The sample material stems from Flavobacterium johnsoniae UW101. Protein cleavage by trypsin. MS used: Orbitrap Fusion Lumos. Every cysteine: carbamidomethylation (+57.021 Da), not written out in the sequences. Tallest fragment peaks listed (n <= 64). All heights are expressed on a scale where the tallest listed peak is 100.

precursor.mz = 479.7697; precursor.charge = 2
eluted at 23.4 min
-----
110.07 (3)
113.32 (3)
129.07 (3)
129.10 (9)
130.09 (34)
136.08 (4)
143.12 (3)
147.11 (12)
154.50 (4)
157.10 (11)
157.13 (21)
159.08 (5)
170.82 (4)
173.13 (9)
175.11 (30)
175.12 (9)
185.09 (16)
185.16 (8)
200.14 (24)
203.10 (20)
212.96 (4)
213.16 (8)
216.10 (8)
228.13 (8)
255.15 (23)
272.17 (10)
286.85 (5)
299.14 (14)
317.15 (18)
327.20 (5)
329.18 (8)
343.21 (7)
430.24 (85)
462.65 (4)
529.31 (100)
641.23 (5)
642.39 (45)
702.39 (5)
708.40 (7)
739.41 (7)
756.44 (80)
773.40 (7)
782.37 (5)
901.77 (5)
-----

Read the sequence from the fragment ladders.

Precursor record: m/z 479.7697 | charge 2+ | neutral mass 957.525 Da.

The y series goes from the C-terminus, and its starting value is water plus a proton (19.018):
y1 175.12: +156.10 = R
y2 272.17: +97.05 = P
y3 343.21: +71.04 = A
y4 430.24: +87.03 = S
y5 529.31: +99.07 = V
y6 642.39: +113.08 = L/I
y7 756.44: +114.05 = N
Between the last y ion and the whole peptide (MH+): 202.09 = a gap consistent with A + M, or T + T

Stepping through the b ions from the N-terminus, beginning from a proton (1.007):
b2 203.10: +202.09 = a gap consistent with A + M, or T + T
b3 317.15: +114.05 = N

What the steps support is {202.09}NLVSAPR; they leave the rest open. Leu and Ile weigh the same, so both are written L.

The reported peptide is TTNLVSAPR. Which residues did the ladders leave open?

- TT: calculated 202.095, observed 202.09
The peptide's calculated mass is 957.524 Da.

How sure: very strong, 99%
Assigned peaks: 529.31 is y5, 430.24 is y4, 756.44 is y7, 642.39 is y6, 175.11 is a2, 200.14 is NL-CO internal, 255.15 is y2-NH3, 203.10 is b2, 317.15 is b3, 185.09 is b2-H2O, 299.14 is b3-H2O, 272.17 is y2, 175.12 is y1, 213.16 is LV internal, 329.18 is TNL internal, 216.10 is TN internal, 228.13 is NL internal, 185.16 is LV-CO internal, 343.21 is y3, 739.41 is y7-NH3, 159.08 is SA internal, 327.20 is NLV internal